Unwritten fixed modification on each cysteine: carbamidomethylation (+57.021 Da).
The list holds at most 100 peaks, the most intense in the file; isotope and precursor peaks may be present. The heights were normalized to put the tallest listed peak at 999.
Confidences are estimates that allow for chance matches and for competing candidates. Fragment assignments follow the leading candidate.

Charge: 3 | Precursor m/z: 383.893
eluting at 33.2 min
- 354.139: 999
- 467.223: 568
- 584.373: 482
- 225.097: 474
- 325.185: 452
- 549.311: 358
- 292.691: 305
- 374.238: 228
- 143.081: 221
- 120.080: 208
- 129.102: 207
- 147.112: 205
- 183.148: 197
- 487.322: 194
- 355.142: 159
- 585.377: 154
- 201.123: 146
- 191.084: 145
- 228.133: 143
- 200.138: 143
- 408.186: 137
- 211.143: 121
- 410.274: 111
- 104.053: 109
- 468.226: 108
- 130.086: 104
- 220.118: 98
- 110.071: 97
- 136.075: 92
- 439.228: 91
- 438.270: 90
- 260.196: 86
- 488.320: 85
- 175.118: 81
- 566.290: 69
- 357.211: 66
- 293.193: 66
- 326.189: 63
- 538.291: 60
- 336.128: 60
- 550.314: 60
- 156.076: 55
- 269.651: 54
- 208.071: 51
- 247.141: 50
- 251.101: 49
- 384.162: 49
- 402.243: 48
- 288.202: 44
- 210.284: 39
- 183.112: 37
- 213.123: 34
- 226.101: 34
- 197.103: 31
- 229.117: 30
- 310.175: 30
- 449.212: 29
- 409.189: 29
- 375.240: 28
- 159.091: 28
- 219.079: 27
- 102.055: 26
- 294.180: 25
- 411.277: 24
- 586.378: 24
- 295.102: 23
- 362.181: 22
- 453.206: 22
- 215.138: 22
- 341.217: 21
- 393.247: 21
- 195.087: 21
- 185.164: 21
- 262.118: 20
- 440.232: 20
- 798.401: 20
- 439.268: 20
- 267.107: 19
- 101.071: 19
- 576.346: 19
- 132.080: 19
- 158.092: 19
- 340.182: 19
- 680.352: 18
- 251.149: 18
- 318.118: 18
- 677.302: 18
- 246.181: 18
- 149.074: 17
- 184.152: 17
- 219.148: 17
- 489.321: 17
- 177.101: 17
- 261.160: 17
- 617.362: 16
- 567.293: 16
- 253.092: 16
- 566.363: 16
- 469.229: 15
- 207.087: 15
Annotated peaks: Imm-E (102.06) | Imm-H (110.07) | y1-H2O (129.10) | y1-NH3 (130.09) | y1 (147.11) | internal PI-CO (183.15) | internal PI-CO 13C (184.15) | a2 (197.10) | internal IN-CO (200.14) | b2-H2O (207.09) | internal PI (211.14) | b2 (225.10) | b2 13C (226.10) | internal IN (228.13) | y2 (260.20) | internal HE (267.11) | y5^2 (292.69) | y5^2 13C (293.19) | internal PIN (325.19) | internal PIN 13C (326.19) | b3-H2O (336.13) | internal INI (341.22) | b3 (354.14) | b3 13C (355.14) | y3-NH3 (357.21) | y3 (374.24) | y3 13C (375.24) | internal PINI (438.27) | a4 (439.23) | a4 13C (440.23) | b4-H2O (449.21) | b4 (467.22) | b4 13C (468.23) | b4 13C2 (469.23) | y4 (487.32) | y4 13C (488.32) | y4 13C2 (489.32) | b5 (566.29) | b5 13C (567.29) | y5 (584.37) | y5 13C (585.38) | y5 13C2 (586.38)
Likeliest peptide: SHELVPINIK (very strong)
Calculated monoisotopic mass: 1148.6554 Da
Intensity explained: 68%
From protein: RNA-binding protein RO60 (LOC116296927, A0A6P8HZQ9)
Residues: 433-442
Precursor neutral mass: 1148.657 Da
Peptide ends: one end was not made by the enzyme
Order not fixed by the main ion series: S1-H2

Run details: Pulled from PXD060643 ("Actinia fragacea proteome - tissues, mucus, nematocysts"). Sample source (organism): Actinia fragacea. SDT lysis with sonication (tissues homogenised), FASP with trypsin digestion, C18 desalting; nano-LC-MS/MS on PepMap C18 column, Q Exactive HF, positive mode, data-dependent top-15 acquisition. Conditions of this sample: extract: SDT buffer protein extract, trypsin digest. Proteolysis was carried out with trypsin. Spectra were acquired on Q Exactive HF.